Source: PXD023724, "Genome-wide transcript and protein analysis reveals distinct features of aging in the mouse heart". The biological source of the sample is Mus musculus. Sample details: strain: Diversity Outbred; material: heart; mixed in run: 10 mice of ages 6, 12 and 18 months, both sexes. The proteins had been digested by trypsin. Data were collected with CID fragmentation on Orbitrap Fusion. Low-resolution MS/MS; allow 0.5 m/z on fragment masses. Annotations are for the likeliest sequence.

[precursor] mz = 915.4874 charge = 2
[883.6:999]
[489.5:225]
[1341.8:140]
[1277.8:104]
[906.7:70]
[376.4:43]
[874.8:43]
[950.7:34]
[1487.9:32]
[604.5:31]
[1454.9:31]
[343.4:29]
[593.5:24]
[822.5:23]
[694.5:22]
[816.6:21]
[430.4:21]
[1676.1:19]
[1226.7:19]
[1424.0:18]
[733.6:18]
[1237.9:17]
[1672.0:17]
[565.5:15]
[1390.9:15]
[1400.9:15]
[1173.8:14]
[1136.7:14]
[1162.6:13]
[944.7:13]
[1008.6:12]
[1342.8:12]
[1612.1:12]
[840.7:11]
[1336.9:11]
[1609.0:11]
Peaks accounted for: 376.4 [y1]; 489.5 [y2]; 604.5 [y3]; 733.6 [y4]; 1487.9 [y10]; 343.4 [b1]; 430.4 [b2]; 593.5 [b3]; 694.5 [b4]; 822.5 [b5]; 950.7 [b6]; 1226.7 [b8]; 1341.8 [b9]; 1454.9 [b10]; 565.5 [a3]; 906.7 [precursor-H2O^2]; 1342.8 [b9 M+1]
Best candidate: (+229.16)-LSYTQQM(+15.99)EDLK(+229.16)
Estimated confidence: 99%
Other contenders: none
Modified residues: a TMT 6/10/11-plex tag on the N-terminus, oxidation on M7 and a TMT 6/10/11-plex tag on K11 | Molecular formula: C74[13C]8H134N16[15N]2O26S | Explained intensity: 36% | Bond coverage: 10 of 10 | From protein: Myosin-6 (Myh6, Q02566) | Residues: 1308-1318 | Organism: Mus musculus | Precursor neutral mass: 1828.960 Da